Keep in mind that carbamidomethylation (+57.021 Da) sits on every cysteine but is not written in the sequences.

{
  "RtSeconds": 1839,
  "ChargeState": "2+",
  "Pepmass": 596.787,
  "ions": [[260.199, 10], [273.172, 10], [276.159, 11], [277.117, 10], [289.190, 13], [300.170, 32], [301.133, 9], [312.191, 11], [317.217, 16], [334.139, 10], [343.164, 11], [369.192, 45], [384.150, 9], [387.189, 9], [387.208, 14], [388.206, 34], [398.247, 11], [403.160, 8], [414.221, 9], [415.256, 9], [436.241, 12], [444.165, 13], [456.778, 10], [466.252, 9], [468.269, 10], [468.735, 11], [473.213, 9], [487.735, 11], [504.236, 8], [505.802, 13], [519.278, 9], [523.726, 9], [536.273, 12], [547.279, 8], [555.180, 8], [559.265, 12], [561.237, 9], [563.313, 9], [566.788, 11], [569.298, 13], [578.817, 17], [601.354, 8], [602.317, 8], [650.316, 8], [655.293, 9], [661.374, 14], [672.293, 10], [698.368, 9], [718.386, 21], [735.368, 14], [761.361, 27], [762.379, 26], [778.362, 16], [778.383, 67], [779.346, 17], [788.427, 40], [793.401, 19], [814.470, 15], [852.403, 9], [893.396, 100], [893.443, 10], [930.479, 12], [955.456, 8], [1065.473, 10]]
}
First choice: IWNEMSDGLK
Conf.: secure
Modifications: none | Molecular formula: C52H81N13O17S | Theoretical neutral mass: 1191.5594 Da | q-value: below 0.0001 | Species: Brucella abortus
Peak annotations: y2 = 260.199, b2 = 300.170, y3 = 317.217, b3 = 414.221, y5 = 519.278, y6 = 650.316, y7-H2O = 761.361, y7 = 779.346, y8 = 893.396

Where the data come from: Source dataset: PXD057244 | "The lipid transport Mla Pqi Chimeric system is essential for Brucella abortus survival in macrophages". Biological source: Brucella abortus. The study characterises Mpc, a lipid transport complex with homology to the Mla and Pqi systems, in Brucella abortus, looking at its roles in envelope stress tolerance, macrophage survival and outer membrane vesicle lipid composition. This proteomics dataset is a Strep-tag pull-down of MpcA from a strain carrying chromosomal MpcA-StrepTag, used to identify its interaction partners. Recorded for this sample: material: cell lysate; extract: Strep-tag affinity pull-down of MpcA (MagStrep XT beads). Protein cleavage by trypsin. The instrument used was timsTOF Pro.